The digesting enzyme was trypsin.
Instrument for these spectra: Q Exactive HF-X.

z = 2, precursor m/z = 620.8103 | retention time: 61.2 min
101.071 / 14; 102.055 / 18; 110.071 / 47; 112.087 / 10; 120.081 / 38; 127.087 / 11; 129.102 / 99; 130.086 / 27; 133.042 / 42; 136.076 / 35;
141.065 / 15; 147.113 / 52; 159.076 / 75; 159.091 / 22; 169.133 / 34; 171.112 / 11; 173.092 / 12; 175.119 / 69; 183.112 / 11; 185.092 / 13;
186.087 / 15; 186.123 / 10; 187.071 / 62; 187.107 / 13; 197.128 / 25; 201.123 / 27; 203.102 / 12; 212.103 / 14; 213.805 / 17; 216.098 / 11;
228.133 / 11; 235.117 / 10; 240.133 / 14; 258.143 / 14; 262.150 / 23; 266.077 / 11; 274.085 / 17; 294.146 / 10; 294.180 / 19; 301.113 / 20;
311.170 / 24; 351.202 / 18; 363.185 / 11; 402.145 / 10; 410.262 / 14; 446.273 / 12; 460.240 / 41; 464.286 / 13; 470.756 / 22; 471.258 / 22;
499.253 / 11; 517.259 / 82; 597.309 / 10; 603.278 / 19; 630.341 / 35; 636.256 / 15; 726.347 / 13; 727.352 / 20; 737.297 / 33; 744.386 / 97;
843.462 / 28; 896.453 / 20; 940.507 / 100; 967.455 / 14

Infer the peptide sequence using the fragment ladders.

In neutral form, the 2+ precursor at m/z 620.8103 has a mass of 1239.606 Da.

Starting from water plus a proton (19.018), the y series reads from the C-terminus:
y1 147.113: +128.095 = K
y3 363.185: +216.072 = tentatively D + T, or E + S, order unknown
y4 460.240: +97.055 = P
y5 517.259: +57.019 = G
y6 630.341: +113.082 = L/I
y7 744.386: +114.045 = N
y8 843.462: +99.076 = V
y9 940.507: +97.045 = P
Gap between the last y ion and the whole peptide (MH+): 300.11 = tentatively H + Y, or N + W, order unknown

Start at 1.007 (a proton) and follow the b series from the N-terminus:
b 187.071: +186.064 = tentatively W, or A + D, or E + G, order unknown
b 301.113: +114.042 = N

The steps fix <186.064>NPVNLGP<216.072>K, where a mass stands for residues that they leave open. Mass does not tell L from I, so L stands for either.

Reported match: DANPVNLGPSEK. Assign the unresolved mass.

The gap of 186.064 is DA, calculated 186.064.
The gap of 216.072 is SE, calculated 216.075.
Peptide mass: 1239.610 Da (calculated).

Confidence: 99%
Interpreted peaks:
102.055  E immonium
129.102  y1-H2O
130.086  y1-NH3
147.113  y1
159.076  a2
169.133  internal-PV-CO
171.112  internal-LG
185.092  internal-PS
186.087  internal-AN
187.071  b2
197.128  internal-PV
212.103  internal-NP
228.133  internal-NL
258.143  y2-H2O
301.113  b3
311.170  internal-NPV
363.185  y3
460.240  y4
470.756  y9²⁺
471.258  y9²⁺ iso1
499.253  y5-H2O
517.259  y5
630.341  y6
727.352  y7-NH3
744.386  y7
843.462  y8
940.507  y9